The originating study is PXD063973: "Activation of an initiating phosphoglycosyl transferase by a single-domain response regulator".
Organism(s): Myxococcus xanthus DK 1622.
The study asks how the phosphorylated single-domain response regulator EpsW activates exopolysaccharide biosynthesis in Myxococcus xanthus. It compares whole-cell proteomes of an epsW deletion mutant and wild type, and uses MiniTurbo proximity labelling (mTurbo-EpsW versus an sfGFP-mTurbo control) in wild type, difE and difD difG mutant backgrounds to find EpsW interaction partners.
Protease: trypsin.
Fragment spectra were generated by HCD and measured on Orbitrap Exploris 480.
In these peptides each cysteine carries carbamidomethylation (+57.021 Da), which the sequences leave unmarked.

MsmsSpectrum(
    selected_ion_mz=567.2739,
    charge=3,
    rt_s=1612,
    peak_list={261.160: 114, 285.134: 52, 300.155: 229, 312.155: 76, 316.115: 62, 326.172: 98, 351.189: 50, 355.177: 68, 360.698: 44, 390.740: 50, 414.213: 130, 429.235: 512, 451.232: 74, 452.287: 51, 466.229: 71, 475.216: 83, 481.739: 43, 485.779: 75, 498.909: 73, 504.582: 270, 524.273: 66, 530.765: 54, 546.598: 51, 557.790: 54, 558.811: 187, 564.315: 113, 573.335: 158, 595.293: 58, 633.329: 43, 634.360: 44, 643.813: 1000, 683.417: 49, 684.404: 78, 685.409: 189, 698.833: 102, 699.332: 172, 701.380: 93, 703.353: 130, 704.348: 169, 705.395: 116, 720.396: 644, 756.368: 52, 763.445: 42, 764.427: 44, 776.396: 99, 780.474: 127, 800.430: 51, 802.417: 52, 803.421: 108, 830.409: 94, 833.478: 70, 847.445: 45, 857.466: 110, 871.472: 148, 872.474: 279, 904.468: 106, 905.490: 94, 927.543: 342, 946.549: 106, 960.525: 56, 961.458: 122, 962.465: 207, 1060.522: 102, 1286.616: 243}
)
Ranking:
1. TSPQPEVMEHLFER (0.99)
Mods: none; Chemical formula: C74H114N20O24S; Precursor mass error: -2.2 ppm; Cleavages seen: 10 of 13; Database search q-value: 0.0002; Peptide ends: one end was not made by the enzyme
Fragment annotation: y10++ 643.813; y12+++ 504.582; y10 1286.616; y11-NH3++ 699.332; y7 961.458; y4 564.315; y8 1060.522; b12++ 698.833; PEV internal 326.172; y6 830.409; y5 701.380; y3 451.232; y9++ 595.293; y8++ 530.765; y12++ 756.368; y5++ 351.189